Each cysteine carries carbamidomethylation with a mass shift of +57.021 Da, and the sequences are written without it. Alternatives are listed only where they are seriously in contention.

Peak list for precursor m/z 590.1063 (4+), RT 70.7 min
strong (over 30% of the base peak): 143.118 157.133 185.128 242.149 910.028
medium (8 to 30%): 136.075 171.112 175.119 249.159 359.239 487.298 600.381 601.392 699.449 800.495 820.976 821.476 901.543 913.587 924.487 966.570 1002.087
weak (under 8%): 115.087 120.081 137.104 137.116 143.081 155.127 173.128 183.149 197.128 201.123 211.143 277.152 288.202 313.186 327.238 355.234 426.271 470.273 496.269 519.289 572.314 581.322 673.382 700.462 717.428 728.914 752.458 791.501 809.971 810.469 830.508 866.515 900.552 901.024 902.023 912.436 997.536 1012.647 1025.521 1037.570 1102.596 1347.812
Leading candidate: ALGLAISLDRPHTVLTVIQAIR 0.99
Modified residues: none; Formula: C106H185N31O29; Calculated monoisotopic mass: 2356.3954 Da; Precursor error: +0.3 ppm; Protein match: Transducin beta-like protein 3 (TBL3, Q12788)
Identified fragments:
143.12 int LG-CO
157.13 a2
171.11 int LG
173.13 int IS-CO
175.12 y1
185.13 b2
201.12 int IS
242.15 b3
288.20 y2
313.19 int IQA
327.24 a4
355.23 b4
359.24 y3
426.27 b5
470.27 y4-NH3
487.30 y4
600.38 y5
673.38 b13^2
699.45 y6
752.46 y13^2
800.50 y7
809.97 y14^2
810.47 y14^2 iso1
820.98 b16-H2O^2
821.48 b16-H2O^2 iso1
866.52 y15^2
901.02 y16-H2O^2
910.03 y16^2
913.59 y8
966.57 y17^2
1002.09 y18^2
1012.65 y9
1347.81 y12

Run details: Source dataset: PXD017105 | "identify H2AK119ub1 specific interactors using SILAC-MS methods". The biological source of the sample is Homo sapiens. The study seeks nuclear proteins that bind specifically to nucleosomes carrying H2A lysine 119 monoubiquitination. Immobilised unmodified H2A or H2AK119ub1 mononucleosomes were incubated with SILAC light or heavy 293T nuclear extracts, and the pull-downs were combined and analysed in forward and label-swapped reverse experiments, each in duplicate. The sample: strain: HEK293T; material: nuclear extract pull-down; extract: mononucleosome pull-down, in-gel digest; bait: H2AK119ub1 mononucleosome and unmodified H2A mononucleosome mixed. Cleavage enzyme: trypsin. For these measurements the instrument was Q Exactive and fragmentation was done by HCD.